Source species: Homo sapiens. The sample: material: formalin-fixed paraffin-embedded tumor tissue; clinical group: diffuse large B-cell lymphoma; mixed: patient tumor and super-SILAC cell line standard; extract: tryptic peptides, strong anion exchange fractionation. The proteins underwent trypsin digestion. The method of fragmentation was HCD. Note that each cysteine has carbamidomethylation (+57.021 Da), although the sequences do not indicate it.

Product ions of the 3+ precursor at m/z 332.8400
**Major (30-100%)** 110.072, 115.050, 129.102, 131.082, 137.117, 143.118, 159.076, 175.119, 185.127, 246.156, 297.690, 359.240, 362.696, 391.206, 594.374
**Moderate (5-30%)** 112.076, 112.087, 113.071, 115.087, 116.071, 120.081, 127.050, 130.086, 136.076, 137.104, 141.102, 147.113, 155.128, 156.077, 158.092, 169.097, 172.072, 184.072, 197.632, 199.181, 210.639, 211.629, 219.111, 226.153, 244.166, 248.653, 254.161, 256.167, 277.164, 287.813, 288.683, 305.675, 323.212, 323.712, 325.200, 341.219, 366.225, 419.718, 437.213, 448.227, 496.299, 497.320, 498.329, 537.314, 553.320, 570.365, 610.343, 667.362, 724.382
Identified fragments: 175.119 y1 +R; 246.156 y2 +A; 359.240 y3 +L; 496.299 y4 +H; 248.653 y4(2+); 553.320 y5 +G; 277.164 y5(2+); 610.343 y6 +G; 305.675 y6(2+); 667.362 y7 +G; 724.382 y8 +G; 362.696 y8(2+); 391.206 y9(2+) +G; 419.718 y10(2+) +G; 448.227 y11(2+) +G; 159.076 b2 +TG; 158.092 y1-NH3; 131.082 a2; 115.050 GG internal; 172.072 GGG internal; 185.127 LA internal; 110.072 imm H; 112.087 imm R-NH3
Potential peptides:
1) TGGGGGGGHLAR	fairly confident, 90%
Chemical formula: C39H65N17O14
Explained intensity: 48%
Bond coverage: 11 of 11
Precursor neutral mass: 995.498 Da